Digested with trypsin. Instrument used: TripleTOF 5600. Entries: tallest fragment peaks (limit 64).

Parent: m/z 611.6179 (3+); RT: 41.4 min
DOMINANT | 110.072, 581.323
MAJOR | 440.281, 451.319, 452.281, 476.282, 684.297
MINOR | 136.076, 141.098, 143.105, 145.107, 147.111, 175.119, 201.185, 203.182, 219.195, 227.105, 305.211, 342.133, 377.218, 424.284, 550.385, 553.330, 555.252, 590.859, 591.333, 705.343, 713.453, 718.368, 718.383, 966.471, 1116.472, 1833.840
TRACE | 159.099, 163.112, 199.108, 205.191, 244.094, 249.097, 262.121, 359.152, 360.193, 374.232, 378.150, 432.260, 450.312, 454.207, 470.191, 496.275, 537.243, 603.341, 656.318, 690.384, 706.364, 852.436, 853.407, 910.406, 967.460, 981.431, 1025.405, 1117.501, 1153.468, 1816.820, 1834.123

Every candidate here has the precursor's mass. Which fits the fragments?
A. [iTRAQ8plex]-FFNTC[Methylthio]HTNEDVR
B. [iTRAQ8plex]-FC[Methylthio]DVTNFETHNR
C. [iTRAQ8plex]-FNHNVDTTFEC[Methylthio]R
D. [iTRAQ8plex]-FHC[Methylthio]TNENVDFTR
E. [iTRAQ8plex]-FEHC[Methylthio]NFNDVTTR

E, i.e. [iTRAQ8plex]-FEHC[Methylthio]NFNDVTTR.

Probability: 99%
Explained peaks: {"175.12": "y1 +R", "377.22": "y3 +TT", "476.28": "y4 +V", "705.34": "y6 +ND", "852.44": "y7 +F", "966.47": "y8 +N", "452.28": "b1 +[iTRAQ8plex]-F", "581.32": "b2 +E", "718.38": "b3 +H", "981.43": "b5 +C[Methylthio]N", "360.19": "y3-NH3", "424.28": "a1", "553.33": "a2", "690.38": "a3", "110.07": "imm(H)", "305.21": "whole tag"}